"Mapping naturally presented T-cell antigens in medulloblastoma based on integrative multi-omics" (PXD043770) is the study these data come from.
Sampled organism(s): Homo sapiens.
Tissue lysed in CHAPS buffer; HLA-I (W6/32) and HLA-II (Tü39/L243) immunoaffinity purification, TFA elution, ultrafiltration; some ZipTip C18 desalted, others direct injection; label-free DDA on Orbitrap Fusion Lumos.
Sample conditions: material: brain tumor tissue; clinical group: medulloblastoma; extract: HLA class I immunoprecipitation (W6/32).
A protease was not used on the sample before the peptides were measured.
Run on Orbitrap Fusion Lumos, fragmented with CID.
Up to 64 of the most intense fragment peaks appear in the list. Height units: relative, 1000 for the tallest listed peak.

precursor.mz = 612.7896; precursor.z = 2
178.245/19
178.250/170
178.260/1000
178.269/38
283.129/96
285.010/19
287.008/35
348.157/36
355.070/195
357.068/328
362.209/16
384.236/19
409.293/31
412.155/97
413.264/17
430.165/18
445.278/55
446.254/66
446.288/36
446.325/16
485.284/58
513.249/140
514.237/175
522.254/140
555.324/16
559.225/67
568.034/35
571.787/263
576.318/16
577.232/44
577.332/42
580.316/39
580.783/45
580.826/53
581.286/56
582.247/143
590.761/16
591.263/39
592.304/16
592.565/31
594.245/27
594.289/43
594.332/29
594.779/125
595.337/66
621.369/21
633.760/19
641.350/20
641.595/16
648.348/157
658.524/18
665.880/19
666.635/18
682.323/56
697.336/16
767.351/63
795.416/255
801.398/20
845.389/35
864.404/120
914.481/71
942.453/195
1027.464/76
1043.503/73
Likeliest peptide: RVGATYFM[+15.9949]TY (prob. 0.99)
Modified residues: oxidation on M8 | Calculated monoisotopic mass: 1223.5645 Da | Bond coverage: 6 of 9 | From protein: NPC intracellular cholesterol transporter 1 (NPC1, O15118) | Observed mass: 1223.565 Da
Explained peaks:
* 283.129 = y2
* 430.165 = y3
* 577.232 = y4
* 384.236 = b4
* 485.284 = b5
* 648.348 = b6
* 795.416 = b7
* 942.453 = b8
* 1043.503 = b9
* 522.254 = b9(2+)
* 412.155 = y3-H2O
* 559.225 = y4-H2O
* 513.249 = b9-H2O(2+)